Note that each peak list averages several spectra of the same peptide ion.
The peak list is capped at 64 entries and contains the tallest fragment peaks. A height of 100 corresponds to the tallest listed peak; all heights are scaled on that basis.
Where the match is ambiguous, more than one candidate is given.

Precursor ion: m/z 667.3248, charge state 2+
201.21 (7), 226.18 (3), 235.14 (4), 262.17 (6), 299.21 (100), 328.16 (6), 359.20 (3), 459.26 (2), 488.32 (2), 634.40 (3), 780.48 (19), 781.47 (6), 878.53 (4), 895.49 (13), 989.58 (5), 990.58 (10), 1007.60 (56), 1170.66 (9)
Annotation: 299.21: a2 | 780.48: y7 | 781.47: y7 isotope | 989.58: y9-H2O | 990.58: y9-NH3 | 1007.60: y9 | 1170.66: y10
Peptide: YYLNNFVDGTK [90%]
Modified residues: none; Formula: C62H88N14O19; Share of listed intensity explained: 79%; Bonds covered: 3 of 10; Stretches of unproven order: L3-N4, N5-K11

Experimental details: The sample under study is from Zea mays. Fragmentation was carried out by HCD. MS2 resolution: low (0.5 m/z tolerance).